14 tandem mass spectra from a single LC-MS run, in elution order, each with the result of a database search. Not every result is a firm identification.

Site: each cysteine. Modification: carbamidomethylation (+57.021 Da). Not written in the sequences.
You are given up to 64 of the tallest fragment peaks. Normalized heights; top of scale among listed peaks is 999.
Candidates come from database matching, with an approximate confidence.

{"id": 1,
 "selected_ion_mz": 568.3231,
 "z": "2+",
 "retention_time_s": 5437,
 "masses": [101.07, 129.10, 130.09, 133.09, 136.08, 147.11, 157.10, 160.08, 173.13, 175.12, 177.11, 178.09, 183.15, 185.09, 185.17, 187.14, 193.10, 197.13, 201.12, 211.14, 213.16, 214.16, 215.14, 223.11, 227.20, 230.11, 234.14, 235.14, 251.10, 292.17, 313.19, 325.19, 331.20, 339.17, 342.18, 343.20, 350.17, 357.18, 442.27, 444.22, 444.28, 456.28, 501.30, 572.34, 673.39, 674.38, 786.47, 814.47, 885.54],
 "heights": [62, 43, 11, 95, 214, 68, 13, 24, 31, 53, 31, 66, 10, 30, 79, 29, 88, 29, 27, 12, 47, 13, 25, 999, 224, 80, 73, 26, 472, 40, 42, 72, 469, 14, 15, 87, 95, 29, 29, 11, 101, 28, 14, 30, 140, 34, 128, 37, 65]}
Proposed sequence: SYVLTQLPSK - 0.99
Bonds covered: 8 of 9
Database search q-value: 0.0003
Stretches of unproven order: S1-Y2
Labelled peaks: Q immonium 101.07, y1-H2O+ 129.10, y1-NH3+ 130.09, Y immonium 136.08, y1+ 147.11, internal-PS-CO 157.10, internal-LP-CO 183.15, internal-PS 185.09, internal-VL-CO 185.17, internal-LT-CO 187.14, internal-LT-H2O 197.13, internal-LP 211.14, internal-VL 213.16, internal-LT 215.14, a2+ 223.11, internal-TQ 230.11, y2+ 234.14, b2+ 251.10, y3-H2O+ 313.19, internal-LTQ-H2O 325.19, y3+ 331.20, internal-LTQ 343.20, b3+ 350.17, internal-VLTQ 442.27, y4+ 444.28, internal-LTQL 456.28, y5+ 572.34, y6+ 673.39, y7+ 786.47, y8+ 885.54

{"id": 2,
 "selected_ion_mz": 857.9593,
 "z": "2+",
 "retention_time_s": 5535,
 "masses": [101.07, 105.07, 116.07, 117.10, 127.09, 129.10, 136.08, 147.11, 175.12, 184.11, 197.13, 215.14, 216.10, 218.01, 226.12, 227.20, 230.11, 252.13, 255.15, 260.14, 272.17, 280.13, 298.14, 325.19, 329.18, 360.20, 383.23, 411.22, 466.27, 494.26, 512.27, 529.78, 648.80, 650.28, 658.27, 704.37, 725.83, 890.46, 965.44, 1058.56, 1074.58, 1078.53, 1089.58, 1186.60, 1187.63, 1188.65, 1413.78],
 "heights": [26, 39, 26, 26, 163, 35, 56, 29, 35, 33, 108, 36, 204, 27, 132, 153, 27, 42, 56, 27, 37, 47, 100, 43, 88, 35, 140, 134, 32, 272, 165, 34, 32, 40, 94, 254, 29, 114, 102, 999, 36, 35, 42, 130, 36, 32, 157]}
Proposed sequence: QSVLTQPASVSGSLGQR - 0.90
Bonds covered: 7 of 16
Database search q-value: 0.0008
Stretches of unproven order: Q1-S2, V3-T5, P7-A8, S9-V10, S11-L14, G15-Q16
Labelled peaks: a1+ 101.07, y1+ 175.12, internal-LT-H2O 197.13, internal-LT 215.14, b2+ 216.10, internal-QP 226.12, internal-TQ 230.11, b3-NH3+ 298.14, y3+ 360.20, b4-NH3+ 411.22, b5-NH3+ 512.27, y11++ 529.78, y7+ 704.37, y9+ 890.46, y11+ 1058.56, y12+ 1186.60

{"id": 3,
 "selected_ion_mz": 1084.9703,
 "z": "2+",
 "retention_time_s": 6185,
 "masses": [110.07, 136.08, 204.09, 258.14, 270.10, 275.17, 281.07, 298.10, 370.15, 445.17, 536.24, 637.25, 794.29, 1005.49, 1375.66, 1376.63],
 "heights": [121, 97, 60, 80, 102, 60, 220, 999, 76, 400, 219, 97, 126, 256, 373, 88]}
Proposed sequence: CHFGYEPASDGPTTLTCQK - 0.90
Bonds covered: 6 of 18
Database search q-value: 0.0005
Stretches of unproven order: C1-H2, G4-E6, P7-D10, G11-L15, T16-C17, Q18-K19
Labelled peaks: H immonium 110.07, Y immonium 136.08, y2-NH3+ 258.14, a2+ 270.10, y2+ 275.17, b2+ 298.10, b3+ 445.17, y4+ 536.24, b6+ 794.29, y9+ 1005.49, y13+ 1375.66

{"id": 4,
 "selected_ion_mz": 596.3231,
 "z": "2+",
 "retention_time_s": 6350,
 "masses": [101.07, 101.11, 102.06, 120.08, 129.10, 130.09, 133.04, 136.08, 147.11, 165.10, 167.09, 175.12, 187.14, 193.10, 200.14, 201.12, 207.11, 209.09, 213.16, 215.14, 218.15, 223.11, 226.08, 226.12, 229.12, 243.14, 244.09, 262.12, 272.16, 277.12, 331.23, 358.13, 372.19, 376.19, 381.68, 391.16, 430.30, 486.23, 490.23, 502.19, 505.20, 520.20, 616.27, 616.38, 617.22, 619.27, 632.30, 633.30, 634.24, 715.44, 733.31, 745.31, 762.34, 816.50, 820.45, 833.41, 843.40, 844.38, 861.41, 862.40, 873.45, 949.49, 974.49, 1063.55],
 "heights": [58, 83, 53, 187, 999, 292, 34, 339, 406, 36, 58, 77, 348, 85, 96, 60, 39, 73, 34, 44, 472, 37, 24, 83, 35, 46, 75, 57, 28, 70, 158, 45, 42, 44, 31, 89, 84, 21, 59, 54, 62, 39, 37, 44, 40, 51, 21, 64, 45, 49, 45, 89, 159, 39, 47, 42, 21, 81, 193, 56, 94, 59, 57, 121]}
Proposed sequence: KNENFEVIAK - 0.99
Bonds covered: 9 of 9
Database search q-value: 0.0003
Species: Canis lupus
Stretches of unproven order: none
Labelled peaks: a1+ 101.11, E immonium 102.06, F immonium 120.08, y1-H2O+ 129.10, y1-NH3+ 130.09, y1+ 147.11, y2-H2O+ 200.14, y2-NH3+ 201.12, internal-VI 213.16, y2+ 218.15, internal-NE-H2O 226.08, b2-NH3+ 226.12, internal-EV 229.12, b2+ 243.14, internal-NE 244.09, internal-NF 262.12, internal-FE 277.12, y3+ 331.23, internal-NEN 358.13, b3+ 372.19, internal-FEV 376.19, b6++ 381.68, internal-ENF 391.16, y4+ 430.30, b4+ 486.23, internal-NFEV 490.23, internal-NENF 505.20, internal-ENFE 520.20, b5-NH3+ 616.27, b5+ 633.30, b6-NH3+ 745.31, b6+ 762.34, y7+ 820.45, a7+ 833.41, b7-H2O+ 843.40, b7-NH3+ 844.38, b7+ 861.41, y8+ 949.49, b8+ 974.49, y9+ 1063.55

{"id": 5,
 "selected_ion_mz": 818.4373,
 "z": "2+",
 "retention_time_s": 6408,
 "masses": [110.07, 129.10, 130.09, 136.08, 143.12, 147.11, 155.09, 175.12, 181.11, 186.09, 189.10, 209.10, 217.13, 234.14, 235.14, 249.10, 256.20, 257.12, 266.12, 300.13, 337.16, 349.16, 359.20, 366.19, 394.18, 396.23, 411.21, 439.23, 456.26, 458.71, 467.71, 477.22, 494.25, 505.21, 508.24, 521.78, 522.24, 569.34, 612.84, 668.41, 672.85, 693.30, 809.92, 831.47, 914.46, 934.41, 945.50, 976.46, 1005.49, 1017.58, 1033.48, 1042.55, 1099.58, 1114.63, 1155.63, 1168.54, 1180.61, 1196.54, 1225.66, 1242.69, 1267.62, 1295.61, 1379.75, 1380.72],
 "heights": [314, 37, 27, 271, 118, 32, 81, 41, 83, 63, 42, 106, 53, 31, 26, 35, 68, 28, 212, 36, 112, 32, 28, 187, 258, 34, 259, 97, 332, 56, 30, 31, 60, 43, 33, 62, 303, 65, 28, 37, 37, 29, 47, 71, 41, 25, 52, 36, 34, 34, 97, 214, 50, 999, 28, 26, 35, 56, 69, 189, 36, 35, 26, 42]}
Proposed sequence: GQAHQPSVYVLPPSR - 0.99
Bonds covered: 11 of 14
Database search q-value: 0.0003
Stretches of unproven order: G1-Q2, S7-V8, P13-S14
Labelled peaks: H immonium 110.07, Y immonium 136.08, y1+ 175.12, internal-AH-CO 181.11, b2+ 186.09, internal-AH 209.10, b3+ 257.12, internal-HQ 266.12, internal-QAH 337.16, y3+ 359.20, a4+ 366.19, b4+ 394.18, y4-NH3+ 439.23, y4+ 456.26, a5+ 494.25, b5-NH3+ 505.21, b5+ 522.24, y5+ 569.34, y11-H2O++ 612.84, y6+ 668.41, p-NH3++ 809.92, y7+ 831.47, y9+ 1017.58, y10+ 1114.63, b11+ 1180.61, y11-NH3+ 1225.66, y11+ 1242.69, y12+ 1379.75

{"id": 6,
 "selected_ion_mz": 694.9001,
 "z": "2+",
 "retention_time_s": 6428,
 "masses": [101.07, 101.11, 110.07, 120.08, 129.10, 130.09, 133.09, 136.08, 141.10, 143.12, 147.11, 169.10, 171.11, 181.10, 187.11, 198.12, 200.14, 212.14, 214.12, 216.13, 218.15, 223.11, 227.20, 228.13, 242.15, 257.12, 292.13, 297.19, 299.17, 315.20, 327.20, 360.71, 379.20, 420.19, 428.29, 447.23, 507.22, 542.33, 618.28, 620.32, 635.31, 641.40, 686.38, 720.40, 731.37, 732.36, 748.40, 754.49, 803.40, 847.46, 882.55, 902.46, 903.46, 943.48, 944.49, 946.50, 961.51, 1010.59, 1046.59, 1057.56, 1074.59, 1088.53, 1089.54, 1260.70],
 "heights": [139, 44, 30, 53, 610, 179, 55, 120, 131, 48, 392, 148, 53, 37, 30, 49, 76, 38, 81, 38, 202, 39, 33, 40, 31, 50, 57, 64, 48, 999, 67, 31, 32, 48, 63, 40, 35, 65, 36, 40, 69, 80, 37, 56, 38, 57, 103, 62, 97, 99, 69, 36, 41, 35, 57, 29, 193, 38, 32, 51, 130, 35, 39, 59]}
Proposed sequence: KSYQQIVNIPAK - 0.99
Bonds covered: 11 of 11
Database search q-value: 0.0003
Species: Canis lupus
Stretches of unproven order: none
Labelled peaks: Q immonium 101.07, a1+ 101.11, y1-H2O+ 129.10, y1-NH3+ 130.09, Y immonium 136.08, internal-PA-CO 141.10, y1+ 147.11, internal-PA 169.10, b2-H2O+ 198.12, y2-H2O+ 200.14, internal-VN 214.12, b2+ 216.13, y2+ 218.15, internal-NI 228.13, internal-QI 242.15, internal-QQ 257.12, internal-YQ 292.13, y3-H2O+ 297.19, y3+ 315.20, internal-IVN 327.20, b3+ 379.20, internal-YQQ 420.19, y4+ 428.29, internal-SYQQ 507.22, y5+ 542.33, b5-NH3+ 618.28, b5+ 635.31, y6+ 641.40, p-NH3++ 686.38, a6+ 720.40, b6-NH3+ 731.37, b6+ 748.40, y7+ 754.49, b7+ 847.46, y8+ 882.55, b8-NH3+ 944.49, b8+ 961.51, y9+ 1010.59, b9-NH3+ 1057.56, b9+ 1074.59, y11+ 1260.70

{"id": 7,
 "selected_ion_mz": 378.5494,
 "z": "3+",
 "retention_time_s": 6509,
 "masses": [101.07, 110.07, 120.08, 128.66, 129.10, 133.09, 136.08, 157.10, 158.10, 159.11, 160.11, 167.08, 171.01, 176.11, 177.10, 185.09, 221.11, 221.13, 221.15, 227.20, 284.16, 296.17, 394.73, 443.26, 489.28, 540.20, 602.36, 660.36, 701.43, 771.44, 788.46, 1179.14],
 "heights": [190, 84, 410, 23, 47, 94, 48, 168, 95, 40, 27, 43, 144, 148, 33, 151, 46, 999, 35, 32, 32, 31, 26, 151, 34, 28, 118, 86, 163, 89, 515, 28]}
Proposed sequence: TFPSVLREGK - 0.99
Bonds covered: 5 of 9
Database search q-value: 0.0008
Stretches of unproven order: T1-F2, R7-K10
Labelled peaks: F immonium 120.08, y1-H2O+ 129.10, internal-PS-CO 157.10, internal-PS-H2O 167.08, internal-PS 185.09, a2+ 221.13, internal-PSV 284.16, y7++ 394.73, y8++ 443.26, y4+ 489.28, y5+ 602.36, y6+ 701.43, y7-NH3+ 771.44, y7+ 788.46

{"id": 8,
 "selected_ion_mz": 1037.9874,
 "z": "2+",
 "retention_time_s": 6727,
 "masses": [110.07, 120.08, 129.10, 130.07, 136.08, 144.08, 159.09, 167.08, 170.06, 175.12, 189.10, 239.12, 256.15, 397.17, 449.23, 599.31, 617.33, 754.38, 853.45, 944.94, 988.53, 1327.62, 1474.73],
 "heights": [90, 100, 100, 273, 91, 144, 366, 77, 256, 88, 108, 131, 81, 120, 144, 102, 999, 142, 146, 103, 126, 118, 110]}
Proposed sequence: WPSETFTCNVVHPASNTK - 0.90
Bonds covered: 6 of 17
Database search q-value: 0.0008
Stretches of unproven order: P2-T5, F6-V10, P13-A14, S15-K18
Labelled peaks: H immonium 110.07, F immonium 120.08, y1-H2O+ 129.10, W immonium 159.09, a2+ 256.15, y4+ 449.23, y6-H2O+ 599.31, y6+ 617.33, y7+ 754.38, y8+ 853.45, y17++ 944.94, y13+ 1474.73

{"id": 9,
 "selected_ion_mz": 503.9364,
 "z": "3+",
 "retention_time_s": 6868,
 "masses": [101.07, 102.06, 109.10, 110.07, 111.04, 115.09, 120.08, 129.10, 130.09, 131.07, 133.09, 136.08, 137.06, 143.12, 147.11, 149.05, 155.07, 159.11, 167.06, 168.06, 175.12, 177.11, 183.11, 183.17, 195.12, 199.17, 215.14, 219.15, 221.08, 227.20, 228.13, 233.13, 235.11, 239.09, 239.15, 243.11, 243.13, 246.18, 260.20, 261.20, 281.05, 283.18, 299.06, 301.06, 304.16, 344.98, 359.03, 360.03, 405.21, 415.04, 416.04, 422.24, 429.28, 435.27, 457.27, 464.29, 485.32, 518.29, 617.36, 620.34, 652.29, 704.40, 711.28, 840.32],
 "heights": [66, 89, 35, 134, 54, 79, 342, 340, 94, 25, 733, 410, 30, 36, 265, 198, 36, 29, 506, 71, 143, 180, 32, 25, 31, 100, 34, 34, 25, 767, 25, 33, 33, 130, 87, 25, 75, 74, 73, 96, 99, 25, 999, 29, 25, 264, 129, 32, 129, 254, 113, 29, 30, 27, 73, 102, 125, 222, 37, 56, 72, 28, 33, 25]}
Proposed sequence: KTGGIYADSVLTER - 0.90
Bonds covered: 8 of 13
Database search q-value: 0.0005
Species: Canis lupus
Stretches of unproven order: K1-I5, A7-D8
Labelled peaks: E immonium 102.06, Y immonium 136.08, y1+ 175.12, y2+ 304.16, y3+ 405.21, a5+ 429.28, b5+ 457.27, y4+ 518.29, y5+ 617.36, b6+ 620.34, y6+ 704.40

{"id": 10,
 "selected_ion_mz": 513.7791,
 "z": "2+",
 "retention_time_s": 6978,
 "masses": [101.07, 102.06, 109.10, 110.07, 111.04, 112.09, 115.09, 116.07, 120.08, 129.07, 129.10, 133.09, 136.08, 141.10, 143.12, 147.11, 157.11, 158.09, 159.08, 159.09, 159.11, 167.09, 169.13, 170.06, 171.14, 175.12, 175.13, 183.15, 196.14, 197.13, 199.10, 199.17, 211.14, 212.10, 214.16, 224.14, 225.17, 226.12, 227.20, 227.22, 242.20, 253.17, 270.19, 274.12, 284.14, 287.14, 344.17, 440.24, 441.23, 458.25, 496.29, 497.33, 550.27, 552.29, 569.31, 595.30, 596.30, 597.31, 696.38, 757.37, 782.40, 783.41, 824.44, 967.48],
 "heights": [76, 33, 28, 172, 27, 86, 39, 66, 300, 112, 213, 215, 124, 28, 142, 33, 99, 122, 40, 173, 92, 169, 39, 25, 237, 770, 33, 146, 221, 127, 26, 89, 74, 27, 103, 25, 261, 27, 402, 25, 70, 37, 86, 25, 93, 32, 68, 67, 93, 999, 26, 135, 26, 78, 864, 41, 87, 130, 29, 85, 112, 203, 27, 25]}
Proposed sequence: RIPSDPWR - 0.80
Labelled peaks: R-NH3 immonium 112.09, y1-H2O+ 157.11, y1-NH3+ 158.09, W immonium 159.09, y1+ 175.12, internal-IP-CO 183.15, internal-IP 211.14, a2+ 242.20, b2-NH3+ 253.17, b2+ 270.19, internal-PW 284.14, y2-NH3+ 344.17, y3-H2O+ 440.24, y3-NH3+ 441.23, y3+ 458.25, b5+ 569.31, y6+ 757.37

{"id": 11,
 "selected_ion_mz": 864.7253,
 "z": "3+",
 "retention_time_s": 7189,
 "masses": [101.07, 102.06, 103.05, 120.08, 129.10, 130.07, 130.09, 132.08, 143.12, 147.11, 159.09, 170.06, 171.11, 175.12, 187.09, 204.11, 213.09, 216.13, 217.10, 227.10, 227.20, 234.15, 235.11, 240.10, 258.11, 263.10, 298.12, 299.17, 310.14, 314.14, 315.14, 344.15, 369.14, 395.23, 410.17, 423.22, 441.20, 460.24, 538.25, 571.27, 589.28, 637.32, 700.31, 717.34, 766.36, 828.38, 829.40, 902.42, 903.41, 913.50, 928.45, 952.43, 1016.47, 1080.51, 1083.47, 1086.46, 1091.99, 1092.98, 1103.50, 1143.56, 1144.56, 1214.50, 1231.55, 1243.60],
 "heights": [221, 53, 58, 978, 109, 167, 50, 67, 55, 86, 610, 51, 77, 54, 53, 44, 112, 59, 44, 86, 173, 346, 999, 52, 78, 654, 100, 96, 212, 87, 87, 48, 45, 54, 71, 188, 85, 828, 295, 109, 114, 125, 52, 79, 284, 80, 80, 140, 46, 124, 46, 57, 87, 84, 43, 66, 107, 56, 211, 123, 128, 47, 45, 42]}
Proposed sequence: DFFPPDIDVEWQSNGQQEPESK - 0.99
Bonds covered: 11 of 21
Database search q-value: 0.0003
Stretches of unproven order: D1-F2, P4-W11, G15-Q16, P19-E20
Labelled peaks: Q immonium 101.07, E immonium 102.06, F immonium 120.08, y1-H2O+ 129.10, y1-NH3+ 130.09, y1+ 147.11, W immonium 159.09, internal-PD 213.09, y2-H2O+ 216.13, internal-EP 227.10, y2+ 234.15, a2+ 235.11, internal-QE-H2O 240.10, internal-QE 258.11, b2+ 263.10, internal-PPD 310.14, internal-PES 314.14, internal-WQ 315.14, internal-DID 344.15, b3+ 410.17, internal-PPDI 423.22, internal-PDID 441.20, y4+ 460.24, internal-PPDID 538.25, y5-H2O+ 571.27, y5+ 589.28, internal-PPDIDV 637.32, y6-NH3+ 700.31, y6+ 717.34, y8+ 902.42, y9+ 1016.47, y19++ 1091.99, y10+ 1103.50, y11+ 1231.55

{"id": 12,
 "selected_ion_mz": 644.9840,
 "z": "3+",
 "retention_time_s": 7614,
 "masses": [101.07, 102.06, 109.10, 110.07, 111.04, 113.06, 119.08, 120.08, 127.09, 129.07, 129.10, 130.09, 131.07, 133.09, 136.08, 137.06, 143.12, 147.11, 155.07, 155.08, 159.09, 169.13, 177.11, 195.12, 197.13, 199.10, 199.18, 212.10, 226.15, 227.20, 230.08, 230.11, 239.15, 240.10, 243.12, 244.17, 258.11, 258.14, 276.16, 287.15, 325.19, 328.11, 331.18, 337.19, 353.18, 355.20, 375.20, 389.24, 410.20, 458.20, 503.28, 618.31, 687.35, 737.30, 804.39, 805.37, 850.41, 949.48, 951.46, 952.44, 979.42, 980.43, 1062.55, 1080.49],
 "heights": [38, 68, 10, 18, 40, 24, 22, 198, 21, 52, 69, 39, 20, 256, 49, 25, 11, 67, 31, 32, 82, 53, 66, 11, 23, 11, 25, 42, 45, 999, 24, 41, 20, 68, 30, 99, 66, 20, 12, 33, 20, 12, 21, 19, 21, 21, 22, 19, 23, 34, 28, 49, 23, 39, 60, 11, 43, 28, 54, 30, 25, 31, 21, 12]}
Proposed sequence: EQIGPVTQEFWDNLEK - 0.50 or EQLGPVTQEFWDNLEK - 0.45
Labelled peaks under the best match: Q immonium 101.07, a1+ 102.06, F immonium 120.08, y1-H2O+ 129.10, y1-NH3+ 130.09, y1+ 147.11, W immonium 159.09, y3++ 195.12, a2+ 230.11, b2-H2O+ 240.10, b2+ 258.11, y2-H2O+ 258.14, y2+ 276.16, b3-H2O+ 353.18, internal-GPVT 355.20, y3+ 389.24, b4-H2O+ 410.20, y4+ 503.28, y5+ 618.31, y6+ 804.39, y7+ 951.46, y8+ 1080.49

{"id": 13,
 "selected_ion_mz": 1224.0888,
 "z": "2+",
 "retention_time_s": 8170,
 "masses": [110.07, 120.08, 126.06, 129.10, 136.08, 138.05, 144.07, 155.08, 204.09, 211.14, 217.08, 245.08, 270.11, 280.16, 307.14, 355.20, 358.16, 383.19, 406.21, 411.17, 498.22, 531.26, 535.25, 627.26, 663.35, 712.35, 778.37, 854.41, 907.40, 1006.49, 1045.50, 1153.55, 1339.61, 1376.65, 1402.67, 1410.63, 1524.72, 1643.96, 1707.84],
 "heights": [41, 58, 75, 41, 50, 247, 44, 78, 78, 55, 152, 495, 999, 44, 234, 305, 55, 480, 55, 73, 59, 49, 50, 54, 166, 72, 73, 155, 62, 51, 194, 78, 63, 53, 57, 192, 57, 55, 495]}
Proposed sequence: DELPGDLPSLAADFVEDKEVCK - 0.99
Bonds covered: 14 of 21
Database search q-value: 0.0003
Species: Canis lupus
Stretches of unproven order: D1-E2, P4-D6, P8-L10, A12-D13, C21-K22
Labelled peaks: F immonium 120.08, y1-H2O+ 129.10, internal-PG 155.08, internal-LP 211.14, a2+ 217.08, b2+ 245.08, internal-PGD 270.11, y2+ 307.14, b3+ 358.16, internal-LPGD 383.19, y3+ 406.21, y4+ 535.25, b6+ 627.26, y5+ 663.35, y6+ 778.37, y15++ 854.41, y7+ 907.40, y8+ 1006.49, y19++ 1045.50, y9+ 1153.55, y11+ 1339.61, y12+ 1410.63, y15+ 1707.84

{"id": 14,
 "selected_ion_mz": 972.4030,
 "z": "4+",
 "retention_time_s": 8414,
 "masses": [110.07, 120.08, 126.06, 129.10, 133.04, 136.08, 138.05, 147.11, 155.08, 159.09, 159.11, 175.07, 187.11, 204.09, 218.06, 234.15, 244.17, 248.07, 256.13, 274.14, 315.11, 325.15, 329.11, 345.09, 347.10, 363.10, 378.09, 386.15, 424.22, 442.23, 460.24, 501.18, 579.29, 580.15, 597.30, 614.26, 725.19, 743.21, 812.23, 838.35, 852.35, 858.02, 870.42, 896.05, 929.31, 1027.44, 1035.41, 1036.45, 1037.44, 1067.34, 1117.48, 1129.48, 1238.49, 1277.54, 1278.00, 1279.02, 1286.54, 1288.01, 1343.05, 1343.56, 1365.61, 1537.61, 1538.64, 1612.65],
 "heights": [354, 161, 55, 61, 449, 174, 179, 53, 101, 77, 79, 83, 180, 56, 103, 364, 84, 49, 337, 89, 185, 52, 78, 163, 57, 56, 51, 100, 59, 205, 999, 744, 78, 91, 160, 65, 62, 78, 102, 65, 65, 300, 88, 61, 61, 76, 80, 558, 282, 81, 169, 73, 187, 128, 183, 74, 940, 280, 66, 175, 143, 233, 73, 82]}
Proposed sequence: DSCGCYSVSSVLPGCADPWNHGDTFSCTATHPESK - 0.90
Bonds covered: 14 of 34
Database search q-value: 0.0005
Stretches of unproven order: D1-C3, G4-C5, S7-V8, S9-L12, P13-C15, A16-D17, P18-D23, T24-F25, S26-C27, T28-T30, P32-E33
Labelled peaks: H immonium 110.07, F immonium 120.08, y1-H2O+ 129.10, C(cam) immonium 133.04, Y immonium 136.08, y1+ 147.11, internal-PG 155.08, W immonium 159.09, internal-SV-CO 159.11, a2+ 175.07, internal-SV 187.11, internal-CG 218.06, y2+ 234.15, internal-SC 248.07, internal-SVS-H2O 256.13, internal-SVS 274.14, internal-PGC 315.11, b3-H2O+ 345.09, internal-CAD 347.10, b3+ 363.10, internal-CGC 378.09, internal-PGCA 386.15, y4-H2O+ 442.23, y4+ 460.24, internal-PGCAD 501.18, y5-H2O+ 579.29, b5+ 580.15, y5+ 597.30, b6-H2O+ 725.19, b6+ 743.21, b7-H2O+ 812.23, y23+++ 858.02, y8+ 870.42, b8+ 929.31, y18-H2O++ 1027.44, y18++ 1036.45, y10+ 1117.48, y20++ 1129.48, y23-H2O++ 1277.54, y23-NH3++ 1278.00, y23++ 1286.54, y12+ 1365.61

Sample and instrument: Species sampled: Canis lupus familiaris. Serum from healthy and Leishmania-infected dogs was pooled and processed by enrichment and fractionation to build a DDA spectral library for later SWATH-MS. Protease: trypsin. Which instrument? Q Exactive.